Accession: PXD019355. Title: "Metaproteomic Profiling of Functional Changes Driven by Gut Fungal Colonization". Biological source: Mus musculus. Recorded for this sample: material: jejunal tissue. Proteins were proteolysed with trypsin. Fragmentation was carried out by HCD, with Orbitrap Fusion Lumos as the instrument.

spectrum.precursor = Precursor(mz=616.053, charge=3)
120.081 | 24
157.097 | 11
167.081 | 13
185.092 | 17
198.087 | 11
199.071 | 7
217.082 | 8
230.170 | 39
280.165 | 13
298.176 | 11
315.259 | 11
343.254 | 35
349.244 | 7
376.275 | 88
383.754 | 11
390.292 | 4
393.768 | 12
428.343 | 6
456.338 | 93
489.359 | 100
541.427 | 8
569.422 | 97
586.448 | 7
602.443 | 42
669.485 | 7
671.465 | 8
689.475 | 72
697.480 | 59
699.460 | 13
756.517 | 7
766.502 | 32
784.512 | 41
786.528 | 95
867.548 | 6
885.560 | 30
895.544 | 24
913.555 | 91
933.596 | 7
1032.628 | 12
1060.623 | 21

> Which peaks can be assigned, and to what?
* 120.081 = imm(F)
* 157.097 = internal PS-CO
* 167.081 = internal PS-H2O
* 185.092 = internal PS
* 199.071 = internal SE-H2O
* 217.082 = internal SE
* 230.170 = cleaved tag
* 280.165 = internal PSL-H2O
* 298.176 = internal PSL
* 315.259 = a1
* 343.254 = b1
* 376.275 = y1
* 393.768 = y5++
* 428.343 = a2
* 456.338 = b2
* 489.359 = y2
* 541.427 = a3
* 569.422 = b3
* 602.443 = y3
* 669.485 = a4
* 671.465 = y4-H2O
* 689.475 = y4
* 697.480 = b4
* 756.517 = a5
* 766.502 = b5-H2O
* 784.512 = b5
* 786.528 = y5
* 885.560 = a6
* 895.544 = b6-H2O
* 913.555 = b6
* 933.596 = y6
* 1032.628 = a7
* 1060.623 = b7

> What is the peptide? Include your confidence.
(+229.16)-LLIQSEFPSLLK(+229.16) 99%

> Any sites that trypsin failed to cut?
No.

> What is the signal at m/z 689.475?
The peak at m/z 689.475 is the ion y4, which here means the last 4 residues (SLLK), charge 1+.

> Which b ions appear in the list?
b1, b2, b3, b4, b5, b6 and b7.

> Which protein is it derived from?
Protein S100-G (S100g, P97816), residues 34 to 45.